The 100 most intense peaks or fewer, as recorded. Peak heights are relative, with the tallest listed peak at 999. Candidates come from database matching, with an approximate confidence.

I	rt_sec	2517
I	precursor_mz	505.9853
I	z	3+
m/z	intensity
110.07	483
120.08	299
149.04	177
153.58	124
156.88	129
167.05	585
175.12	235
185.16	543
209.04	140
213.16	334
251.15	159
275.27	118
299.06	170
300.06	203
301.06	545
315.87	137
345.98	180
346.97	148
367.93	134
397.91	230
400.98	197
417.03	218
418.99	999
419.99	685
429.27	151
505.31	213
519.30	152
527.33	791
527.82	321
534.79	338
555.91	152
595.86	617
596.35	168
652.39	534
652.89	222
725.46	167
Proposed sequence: VIIHTARPGIIIGR, highly likely
Modified residues: none
Theoretical neutral mass: 1514.9409 Da
Share of listed intensity explained: 40%
Annotated peaks: 110.07 = immonium H, 175.12 = y1+, 185.16 = a2+, 213.16 = b2+, 527.33 = y10++, 527.82 = y10++ isotope, 595.86 = y11++, 596.35 = y11++ isotope, 652.39 = y12++, 652.89 = y12++ isotope, 725.46 = y7+

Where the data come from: In terms of species, the sample is from Nitrospira moscoviensis. Sample conditions: run type: fraction series; strain: M-1; genome: NZ_CP011801.1; material: cells; medium: NOB mineral salts medium with nitrite; setting: membrane bioreactor, steady state; extract: soluble protein fraction, high pH reversed-phase fractionated; fraction: high pH fraction 7. Proteins were digested with trypsin. Instrument of acquisition: Q Exactive.